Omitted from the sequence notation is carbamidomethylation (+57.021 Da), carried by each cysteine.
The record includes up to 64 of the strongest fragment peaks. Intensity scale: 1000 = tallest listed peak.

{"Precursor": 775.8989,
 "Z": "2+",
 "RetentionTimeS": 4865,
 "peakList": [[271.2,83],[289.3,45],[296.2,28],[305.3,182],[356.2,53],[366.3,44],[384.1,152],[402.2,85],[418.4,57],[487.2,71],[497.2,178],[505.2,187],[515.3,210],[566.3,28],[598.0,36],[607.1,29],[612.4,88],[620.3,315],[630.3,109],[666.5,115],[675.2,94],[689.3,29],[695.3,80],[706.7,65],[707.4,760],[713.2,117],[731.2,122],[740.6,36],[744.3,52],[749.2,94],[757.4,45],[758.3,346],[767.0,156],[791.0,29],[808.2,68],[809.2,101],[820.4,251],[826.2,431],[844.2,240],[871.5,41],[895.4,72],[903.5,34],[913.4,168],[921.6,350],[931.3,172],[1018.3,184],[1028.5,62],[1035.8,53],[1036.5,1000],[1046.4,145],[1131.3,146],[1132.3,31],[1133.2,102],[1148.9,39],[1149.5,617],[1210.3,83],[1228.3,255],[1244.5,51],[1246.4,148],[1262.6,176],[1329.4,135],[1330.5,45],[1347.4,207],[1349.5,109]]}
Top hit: SNSLLDTLSDSITGK
How sure: 0.99
Formula: C64H111N17O27 | Share of listed intensity explained: 68% | Bonds covered: 11 of 14 | From protein: Tubuliform egg casing silk strands structural domain-containing protein (NPIL_571941, A0A8X6MY14) | Protein positions: 1600-1614 | Measured neutral mass: 1549.783 Da | Order taken from the database: S1-N2, T13-K15
Annotation:
* 305.3 = y3
* 418.4 = y4
* 505.2 = y5
* 620.3 = y6
* 707.4 = y7
* 820.4 = y8
* 921.6 = y9
* 1036.5 = y10
* 1149.5 = y11
* 1262.6 = y12
* 1349.5 = y13
* 675.2 = y13^2+
* 289.3 = b3
* 402.2 = b4
* 515.3 = b5
* 630.3 = b6
* 731.2 = b7
* 844.2 = b8
* 931.3 = b9
* 1046.4 = b10
* 1246.4 = b12
* 689.3 = y7-H2O
* 566.3 = y11-H2O^2+
* 666.5 = y13-H2O^2+
* 271.2 = b3-H2O
* 384.1 = b4-H2O
* 497.2 = b5-H2O
* 612.4 = b6-H2O
* 713.2 = b7-H2O
* 913.4 = b9-H2O
* 1028.5 = b10-H2O
* 767.0 = p-H2O^2+

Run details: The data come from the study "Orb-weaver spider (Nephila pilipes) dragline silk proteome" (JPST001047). The sample was taken from Nephila pilipes. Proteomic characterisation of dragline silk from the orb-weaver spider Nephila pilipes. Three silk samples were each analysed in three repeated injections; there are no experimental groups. Recorded for this sample: material: dragline silk. Digestion protease: trypsin. Measured on LTQ Orbitrap. The fragment scans are low resolution (about ±0.5 m/z).